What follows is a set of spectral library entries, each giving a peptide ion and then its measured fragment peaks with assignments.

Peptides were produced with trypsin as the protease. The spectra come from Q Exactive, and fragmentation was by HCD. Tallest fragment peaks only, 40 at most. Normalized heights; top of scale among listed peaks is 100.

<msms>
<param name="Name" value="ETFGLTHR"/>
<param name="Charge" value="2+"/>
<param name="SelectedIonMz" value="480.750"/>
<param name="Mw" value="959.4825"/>
<mz_array>120.081 583.332 129.102 413.226 175.119 272.171 173.129 136.076 730.400 110.072 213.086 531.308 140.071 526.312 530.305 185.165 203.103 185.092 365.704 205.097 360.156 312.180 232.141 195.077 147.113 473.287 221.129 644.390 201.124 417.177 720.364 112.087 136.062 624.292 281.031 158.093 456.258 292.168 187.072 471.744</mz_array>
<intensity_array>100 78 57 50 48 48 45 39 39 26 23 20 18 18 18 17 16 16 16 13 13 12 12 12 12 12 12 11 11 11 10 10 10 10 10 10 9 9 9 9</intensity_array>
<label>"Imm-F" "y_5" "" "y_3" "y_1" "" "" "" "y_6" "Imm-H" "b_2-H2O" "" "" "y_4" "" "" "a_2" "" "y_6^2+" "internal FG" "b_3-H2O" "y_2" "" "" "" "" "" "" "" "b_4-H2O" "" "Imm-R-NH3" "" "" "" "y_1-NH3" "" "y_5^2+" "" "precursor-H2O^2+"</label>
</msms>
Confidence: very strong, 99%

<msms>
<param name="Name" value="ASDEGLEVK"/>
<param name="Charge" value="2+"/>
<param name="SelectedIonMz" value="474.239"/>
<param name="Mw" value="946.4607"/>
<mz_array>131.082 159.077 789.398 545.327 246.181 129.102 674.372 171.113 147.113 876.431 229.118 113.071 300.155 514.319 143.118 513.314 357.216 175.120 187.072 203.067 242.150 130.086 302.099 256.093 141.066 245.077 375.225 270.182 217.082 656.363 201.124 544.223 833.423 305.182 175.071 120.081 110.072 304.150 248.160 659.412</mz_array>
<intensity_array>100 82 64 60 58 52 50 40 39 34 32 26 25 24 24 24 24 23 23 22 20 20 20 19 19 18 17 17 15 15 14 13 12 12 11 11 11 11 11 11</intensity_array>
<label>"a_2" "b_2" "y_7" "y_5" "y_2" "y_1-H2O" "y_6" "internal GL" "y_1" "y_8" "internal EV" "" "internal EGL" "" "internal GL-CO" "" "y_3-H2O" "" "internal EG" "internal SD" "" "y_1-NH3" "internal DEG" "b_3-H2O" "b_2-H2O" "internal DE" "y_3" "" "internal DE-CO" "y_6-H2O" "internal EV-CO" "" "" "" "internal SD-CO" "" "" "" "" ""</label>
</msms>
Confidence: very strong, 99%

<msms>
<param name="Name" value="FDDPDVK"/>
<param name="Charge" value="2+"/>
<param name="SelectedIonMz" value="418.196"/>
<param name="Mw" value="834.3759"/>
<mz_array>120.081 136.076 336.189 574.319 458.261 461.235 246.181 129.102 671.373 147.113 616.361 183.149 275.173 191.118 213.087 130.086 217.133 549.288 219.113 175.119 110.072 688.307 235.108 233.129 575.313 217.098 390.197 147.044 545.325 615.359 613.289 211.144 328.115 397.211 263.105 369.198 474.283 473.288 282.182 573.289</mz_array>
<intensity_array>100 58 33 27 26 21 19 19 19 18 16 15 14 13 12 11 10 10 10 9 8 8 8 7 7 7 7 7 6 6 6 6 6 6 6 6 5 5 5 5</intensity_array>
<label>"Imm-F" "" "" "" "y_4" "" "y_2" "y_1-H2O" "" "y_1" "" "" "" "" "" "y_1-NH3" "" "" "" "" "" "y_6" "a_2" "" "" "" "" "" "" "" "" "" "internal DDP" "" "b_2" "" "" "" "" "y_5"</label>
</msms>
Confidence: very strong, 99%

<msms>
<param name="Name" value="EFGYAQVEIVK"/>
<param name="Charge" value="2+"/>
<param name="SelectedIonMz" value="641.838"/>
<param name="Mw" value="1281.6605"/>
<mz_array>136.076 120.081 249.123 786.472 147.113 1006.554 231.113 259.108 193.097 129.102 715.435 587.377 451.199 431.098 130.086 509.111 488.308 159.092 411.096 419.113 479.193 310.176 495.619 246.182 359.266 422.093 200.103 428.214 437.122 277.118 622.190 698.410 367.104 647.673 221.091 550.229 528.280 492.081 342.202 541.297</mz_array>
<intensity_array>100 41 39 35 22 20 18 17 17 16 13 12 12 11 11 10 9 9 8 8 8 8 8 7 7 6 6 6 5 5 5 5 5 5 5 4 4 4 4 4</intensity_array>
<label>"Imm-Y" "Imm-F" "a_2" "y_7" "y_1" "y_9" "" "b_2-H2O" "internal GY-CO" "y_1-H2O" "y_6" "y_5" "" "" "y_1-NH3" "" "y_4" "" "" "" "b_4-H2O" "" "" "y_2" "y_3" "" "internal AQ" "internal AQVE" "" "b_2" "" "y_6-NH3" "" "" "internal GY" "b_5-H2O" "" "" "internal VEI" ""</label>
</msms>
Confidence: very strong, 99%

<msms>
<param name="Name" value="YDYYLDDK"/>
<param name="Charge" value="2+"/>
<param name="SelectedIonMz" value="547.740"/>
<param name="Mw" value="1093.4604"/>
<mz_array>136.076 272.160 197.129 187.144 129.103 169.134 262.139 251.103 279.098 110.072 233.092 249.160 490.250 377.166 816.376 653.313 147.113 299.138 931.398 277.155 120.081 442.161 130.087 175.119 258.145 215.140 933.383 327.134 435.227 119.049 207.113 817.397 507.205 159.091 392.181 169.098 185.165 200.140 173.129 658.284</mz_array>
<intensity_array>100 67 36 29 24 19 17 17 16 16 15 14 14 12 11 10 10 9 9 7 6 6 6 6 5 5 5 5 4 4 4 4 4 3 3 3 3 3 3 3</intensity_array>
<label>"Imm-Y" "" "" "" "y_1-H2O" "" "y_2" "a_2" "b_2" "" "" "internal YL-CO" "y_4" "y_3" "y_6" "y_5" "y_1" "internal YY-CO" "y_7" "internal YL" "" "b_3" "y_1-NH3" "" "" "" "" "internal YY" "" "" "" "" "internal YLDD" "" "internal YLD" "" "" "" "" ""</label>
</msms>
Confidence: very strong, 99%